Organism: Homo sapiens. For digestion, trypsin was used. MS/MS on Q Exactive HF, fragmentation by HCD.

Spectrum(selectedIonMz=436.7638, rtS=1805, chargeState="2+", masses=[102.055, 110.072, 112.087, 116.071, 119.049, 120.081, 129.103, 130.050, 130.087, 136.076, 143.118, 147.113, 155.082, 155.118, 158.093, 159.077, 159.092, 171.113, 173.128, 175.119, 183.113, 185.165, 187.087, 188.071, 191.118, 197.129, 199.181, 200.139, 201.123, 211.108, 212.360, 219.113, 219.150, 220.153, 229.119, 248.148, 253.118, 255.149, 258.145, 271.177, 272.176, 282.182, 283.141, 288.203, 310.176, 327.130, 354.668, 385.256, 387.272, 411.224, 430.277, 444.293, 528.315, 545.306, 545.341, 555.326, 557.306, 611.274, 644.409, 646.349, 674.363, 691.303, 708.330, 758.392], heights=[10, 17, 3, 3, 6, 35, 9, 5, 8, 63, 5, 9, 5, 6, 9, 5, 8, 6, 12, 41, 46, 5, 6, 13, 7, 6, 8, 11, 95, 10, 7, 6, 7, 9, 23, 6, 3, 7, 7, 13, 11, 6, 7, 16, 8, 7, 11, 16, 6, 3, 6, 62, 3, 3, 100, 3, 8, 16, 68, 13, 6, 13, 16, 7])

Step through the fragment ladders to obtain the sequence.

Precursor record: m/z 436.7638 | charge 2+ | neutral mass 871.513 Da.

y series (read from the C-terminus; start 19.018, water plus a proton):
y1 175.119: +156.101 = R
y2 288.203: +113.084 = L/I
y3 387.272: +99.069 = V
y4 444.293: +57.021 = G
y5 545.341: +101.048 = T
y6 644.409: +99.068 = V
Last y ion to whole peptide (MH+): 228.11 = possibly D + L/I, or E + V, or M + P

Putting the steps together: {228.11}VTGVLR. This is not a full sequence. L = Leu or Ile.

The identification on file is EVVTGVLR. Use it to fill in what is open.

EV weighs 228.111, for the gap of 228.11.
Peptide mass: 871.513 Da (calculated).

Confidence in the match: 99%
Ion assignments: 545.341 y5 | 201.123 a2 | 644.409 y6 | 444.293 y4 | 175.119 y1 | 229.119 b2 | 288.203 y2 | 271.177 y2-NH3 | 102.055 a1 | 211.108 b2-H2O | 158.093 y1-NH3 | 310.176 b3-H2O | 258.145 VTG internal | 387.272 y3 | 159.077 TG internal | 411.224 b4-H2O | 528.315 y5-NH3 | 112.087 immonium R-NH3